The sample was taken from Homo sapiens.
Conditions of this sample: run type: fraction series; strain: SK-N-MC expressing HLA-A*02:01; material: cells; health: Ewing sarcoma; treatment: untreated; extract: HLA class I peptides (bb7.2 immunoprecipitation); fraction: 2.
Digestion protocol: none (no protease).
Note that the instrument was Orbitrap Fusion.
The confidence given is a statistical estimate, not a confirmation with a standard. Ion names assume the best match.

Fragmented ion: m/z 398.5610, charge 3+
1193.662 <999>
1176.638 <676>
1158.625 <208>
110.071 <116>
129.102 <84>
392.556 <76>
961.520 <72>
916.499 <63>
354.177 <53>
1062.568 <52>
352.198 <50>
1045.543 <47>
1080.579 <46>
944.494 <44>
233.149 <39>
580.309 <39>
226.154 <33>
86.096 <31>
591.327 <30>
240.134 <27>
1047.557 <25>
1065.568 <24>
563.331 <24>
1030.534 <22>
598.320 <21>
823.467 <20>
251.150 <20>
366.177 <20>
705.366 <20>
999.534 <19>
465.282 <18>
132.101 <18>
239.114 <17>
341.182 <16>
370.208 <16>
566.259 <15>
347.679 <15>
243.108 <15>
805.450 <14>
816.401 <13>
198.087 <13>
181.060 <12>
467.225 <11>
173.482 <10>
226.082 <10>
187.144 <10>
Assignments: 132.10: y(1) +L; 233.15: y(2) +T; 370.21: y(3) +H; 598.32: y(5) +DI; 823.47: y(7) +PK; 1065.57: y(9) +QN; 961.52: b(8); 1062.57: b(9) +T; 352.20: y(3)-H2O; 465.28: y(4)-H2O; 580.31: y(5)-H2O; 805.45: y(7)-H2O; 1047.56: y(9)-H2O; 240.13: b(2)-NH3; 354.18: b(3)-NH3; 347.68: b(6)-NH3 2+; 944.49: b(8)-NH3; 1045.54: b(9)-NH3; 392.56: parent-H2O 3+; 1193.66: parent; 341.18: internal PKD; 366.18: internal DIH; 467.23: internal DIHT; 591.33: internal PKDIH; 86.10: imm. L/I; 110.07: imm. H
Match: KQNPKDIHTL
Estimated probability: 99%
PTMs: none
Mass error: +4.0 ppm
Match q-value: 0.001
Neutral mass: 1192.661 Da